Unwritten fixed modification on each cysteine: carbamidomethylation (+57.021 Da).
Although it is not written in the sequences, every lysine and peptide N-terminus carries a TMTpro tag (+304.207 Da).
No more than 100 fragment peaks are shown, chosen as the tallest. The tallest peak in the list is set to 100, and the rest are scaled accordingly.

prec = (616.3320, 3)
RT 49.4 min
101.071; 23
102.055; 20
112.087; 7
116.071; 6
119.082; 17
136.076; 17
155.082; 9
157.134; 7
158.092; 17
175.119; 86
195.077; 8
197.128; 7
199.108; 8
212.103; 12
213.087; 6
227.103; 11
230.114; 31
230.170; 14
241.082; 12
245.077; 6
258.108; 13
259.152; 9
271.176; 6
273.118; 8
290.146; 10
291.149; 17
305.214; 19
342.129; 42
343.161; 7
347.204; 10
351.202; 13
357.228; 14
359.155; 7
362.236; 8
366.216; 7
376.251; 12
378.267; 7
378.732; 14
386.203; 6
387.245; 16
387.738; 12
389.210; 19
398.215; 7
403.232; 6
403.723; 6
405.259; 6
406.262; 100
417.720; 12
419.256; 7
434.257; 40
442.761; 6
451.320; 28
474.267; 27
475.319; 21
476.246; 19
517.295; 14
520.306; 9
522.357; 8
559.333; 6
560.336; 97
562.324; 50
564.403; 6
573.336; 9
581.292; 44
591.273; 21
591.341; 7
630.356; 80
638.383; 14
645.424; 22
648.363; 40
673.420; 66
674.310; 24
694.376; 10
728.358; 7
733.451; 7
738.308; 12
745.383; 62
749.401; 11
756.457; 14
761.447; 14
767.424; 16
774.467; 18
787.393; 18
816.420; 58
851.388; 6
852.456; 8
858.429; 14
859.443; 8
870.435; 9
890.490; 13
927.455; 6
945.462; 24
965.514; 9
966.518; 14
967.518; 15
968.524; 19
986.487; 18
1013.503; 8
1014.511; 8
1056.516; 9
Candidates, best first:
* TPGLTQEAN[Deamidated]GVAIDR, almost certain
Chemical formula: C72[13C]7H132N20[15N]2O28
Calculated monoisotopic mass: 1845.9757 Da
Mass error: -0.8 ppm
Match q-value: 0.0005
Measured neutral mass: 1845.974 Da
Marked peaks: 101.071 [immonium Q]; 102.055 [immonium E]; 112.087 [immonium R-NH3]; 155.082 [int(PG)]; 158.092 [y1-NH3]; 175.119 [y1]; 212.103 [int(TQ-H2O)]; 230.114 [int(TQ)]; 258.108 [int(QE)]; 273.118 [y2-NH3]; 290.146 [y2]; 305.214 [tag ion]; 343.161 [int(AN[Deamidated]GV)]; 359.155 [int(TQE)]; 378.267 [a1]; 386.203 [y3-NH3]; 403.232 [y3]; 406.262 [b1]; 474.267 [y4]; 475.319 [a2]; 560.336 [b3]; 573.336 [y5]; 630.356 [y6]; 645.424 [a4]; 673.420 [b4]; 728.358 [y7-NH3]; 745.383 [y7]; 756.457 [b5-H2O]; 774.467 [b5]; 816.420 [y8]; 927.455 [y9-H2O]; 945.462 [y9]

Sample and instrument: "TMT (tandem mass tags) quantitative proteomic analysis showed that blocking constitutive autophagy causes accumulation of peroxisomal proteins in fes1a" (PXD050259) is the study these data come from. The sample analysed here came from Arabidopsis thaliana. Experimental condition: material: seedlings; medium: MS solid medium. The sample was digested using trypsin. Note that the data were acquired on Q Exactive HF with HCD fragmentation.